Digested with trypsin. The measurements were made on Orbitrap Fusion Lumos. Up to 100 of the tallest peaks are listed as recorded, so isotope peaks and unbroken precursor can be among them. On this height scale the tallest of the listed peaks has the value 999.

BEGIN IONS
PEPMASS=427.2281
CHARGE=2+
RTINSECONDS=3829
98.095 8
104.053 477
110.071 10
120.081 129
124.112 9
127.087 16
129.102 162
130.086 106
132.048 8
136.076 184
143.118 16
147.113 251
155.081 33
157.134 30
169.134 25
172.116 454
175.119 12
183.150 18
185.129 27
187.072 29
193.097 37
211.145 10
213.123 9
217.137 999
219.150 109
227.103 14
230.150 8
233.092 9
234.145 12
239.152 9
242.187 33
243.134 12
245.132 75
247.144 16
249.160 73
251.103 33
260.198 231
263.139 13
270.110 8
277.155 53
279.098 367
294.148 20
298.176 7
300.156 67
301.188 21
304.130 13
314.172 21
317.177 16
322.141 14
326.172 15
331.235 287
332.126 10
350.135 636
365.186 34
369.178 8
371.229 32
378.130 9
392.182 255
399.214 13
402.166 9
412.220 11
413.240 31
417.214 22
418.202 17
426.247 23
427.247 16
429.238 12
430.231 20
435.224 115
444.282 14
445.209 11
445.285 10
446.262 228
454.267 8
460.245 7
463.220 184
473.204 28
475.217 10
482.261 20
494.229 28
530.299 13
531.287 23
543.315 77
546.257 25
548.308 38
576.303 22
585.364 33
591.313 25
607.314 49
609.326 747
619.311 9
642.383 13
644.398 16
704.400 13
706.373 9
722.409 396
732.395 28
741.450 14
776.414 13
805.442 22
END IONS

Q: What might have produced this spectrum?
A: MLYDALK
Confidence: very strong
Alternative assignments: none

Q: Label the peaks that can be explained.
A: a2 217.137, y5 609.326, internal-YDA 350.135, M immonium 104.053, y6 722.409, internal-YD 279.098, y3 331.235, internal-LYD 392.182, y1 147.113, y2 260.198, y4 446.262, Y immonium 136.076, internal-LYDA 463.220, y1-H2O 129.102, y1-NH3 130.086, b2 245.132, internal-LY-CO 249.160, internal-DAL 300.156, internal-LY 277.155, y2-H2O 242.187, internal-YD-CO 251.103, internal-AL-CO 157.134, internal-DA 187.072, internal-AL 185.129, y5-H2O 591.313, y6-H2O 704.400, y4-NH3 429.238

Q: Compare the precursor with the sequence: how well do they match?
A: +0.1 ppm, based on a calculated m/z of 427.2280.

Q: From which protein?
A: MICOS complex subunit MIC60 (g.31312, A0A1B6F4T9, Cuerna arida), residues 31 to 37 (not unique: other genes encoding it, 1).

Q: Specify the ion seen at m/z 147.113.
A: Identity of m/z 147.113: y1 - the last residue (K), charge 1+.

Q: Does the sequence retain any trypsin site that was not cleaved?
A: Zero.